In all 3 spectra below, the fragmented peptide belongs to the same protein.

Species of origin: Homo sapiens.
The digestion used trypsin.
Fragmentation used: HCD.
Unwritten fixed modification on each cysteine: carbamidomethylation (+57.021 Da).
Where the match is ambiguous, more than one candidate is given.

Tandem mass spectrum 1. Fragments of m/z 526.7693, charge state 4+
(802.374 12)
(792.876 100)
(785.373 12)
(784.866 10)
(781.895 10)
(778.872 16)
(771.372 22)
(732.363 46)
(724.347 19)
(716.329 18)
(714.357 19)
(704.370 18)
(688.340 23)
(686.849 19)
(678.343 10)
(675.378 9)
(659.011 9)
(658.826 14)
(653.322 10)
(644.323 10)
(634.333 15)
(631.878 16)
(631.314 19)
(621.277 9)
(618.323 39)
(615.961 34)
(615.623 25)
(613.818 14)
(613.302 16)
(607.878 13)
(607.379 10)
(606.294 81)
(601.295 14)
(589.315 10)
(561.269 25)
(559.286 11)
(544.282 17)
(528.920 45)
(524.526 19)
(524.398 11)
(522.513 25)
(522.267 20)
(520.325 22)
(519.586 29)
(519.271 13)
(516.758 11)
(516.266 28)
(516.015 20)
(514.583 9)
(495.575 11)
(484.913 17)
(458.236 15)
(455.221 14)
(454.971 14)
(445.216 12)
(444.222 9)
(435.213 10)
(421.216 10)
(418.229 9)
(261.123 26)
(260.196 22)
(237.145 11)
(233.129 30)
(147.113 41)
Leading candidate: [+43.0058]-SARSVSTHYQRMHPYIK (99%)
Peaks accounted for:
ion	m/z
b13++	792.876
b7	732.363
b13+++	528.920
y1	147.113
y9++	618.323
b15+++ iso1	615.961
internal-PY-CO	233.129
internal-PY	261.123
b14+++	561.269
b15+++	615.623
parent-NH3++++	522.513
y2	260.196
parent-H2O++++	522.267
b12++	724.347
b6	631.314
y10++	686.849
b7-H2O	714.357
a7	704.370
b5	544.282
b6-H2O	613.302
y10+++	458.236
b11++	658.826
b4	445.216
y10-NH3++	678.343
b16+++	653.322
b8++	435.213

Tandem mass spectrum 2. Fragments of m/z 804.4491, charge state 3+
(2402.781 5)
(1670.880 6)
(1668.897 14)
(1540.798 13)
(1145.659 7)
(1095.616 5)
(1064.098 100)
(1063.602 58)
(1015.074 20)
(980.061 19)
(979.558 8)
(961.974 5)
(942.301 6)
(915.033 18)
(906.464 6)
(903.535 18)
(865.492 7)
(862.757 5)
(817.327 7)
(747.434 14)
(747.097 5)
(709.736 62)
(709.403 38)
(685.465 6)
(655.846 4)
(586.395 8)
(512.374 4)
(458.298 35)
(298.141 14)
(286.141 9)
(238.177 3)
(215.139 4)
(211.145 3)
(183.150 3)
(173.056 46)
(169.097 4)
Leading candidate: [+43.0058]-ELPAEVVERSILESMVKPLTK (99%)
Peaks accounted for:
ion	m/z
y19++ iso1	1064.098
y19+++ iso1	709.736
y19++	1063.602
b1	173.056
y19+++	709.403
y4	458.298
y18++	1015.074
y16++	915.033
y8	903.535
internal-PAE	298.141
b2	286.141
y5	586.395
y17++	979.558
y15++	865.492
y10	1145.659
y6	685.465
y20+++	747.097
internal-PA	169.097
internal-LT	215.139
internal-LP	211.145
internal-LP-CO	183.150

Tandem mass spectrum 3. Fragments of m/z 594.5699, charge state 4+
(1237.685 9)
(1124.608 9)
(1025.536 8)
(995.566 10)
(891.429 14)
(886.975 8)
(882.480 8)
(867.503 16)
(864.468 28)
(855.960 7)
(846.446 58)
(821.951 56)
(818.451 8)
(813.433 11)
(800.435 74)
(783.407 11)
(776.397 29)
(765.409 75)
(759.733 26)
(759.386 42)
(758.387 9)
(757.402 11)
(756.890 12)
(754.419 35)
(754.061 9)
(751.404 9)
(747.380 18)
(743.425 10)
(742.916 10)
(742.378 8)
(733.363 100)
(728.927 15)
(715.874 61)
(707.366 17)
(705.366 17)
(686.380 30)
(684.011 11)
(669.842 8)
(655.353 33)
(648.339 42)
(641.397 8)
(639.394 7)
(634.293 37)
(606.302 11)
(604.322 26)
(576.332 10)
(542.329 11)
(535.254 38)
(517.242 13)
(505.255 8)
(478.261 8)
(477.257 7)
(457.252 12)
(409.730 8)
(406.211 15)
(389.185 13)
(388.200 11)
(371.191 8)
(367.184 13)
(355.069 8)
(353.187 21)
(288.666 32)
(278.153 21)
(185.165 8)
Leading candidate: VSRNFELVGRVNLDQLEQMK (99%)
Peaks accounted for:
ion	m/z
b6	733.363
y13++	765.409
b14++	800.435
y12++	715.874
b7	846.446
y14++	821.951
y5	648.339
y4	535.254
b12++	686.380
y6	776.397
b15++	864.468
b5	604.322
y2	278.153
y12-NH3++	707.366
a6	705.366
y3	406.211
y7	891.429
y4-H2O	517.242
b6++	367.184
y3-NH3	389.185
y13-NH3++	756.890
b4	457.252
y14-NH3++	813.433
y3-H2O	388.200
b13++ iso1	743.425
b13++	742.916
y6-H2O	758.387
internal-QLE	371.191
a7	818.451
internal-SRNF	505.255

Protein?
Zinc finger protein 462 (ZNF462, Q96JM2).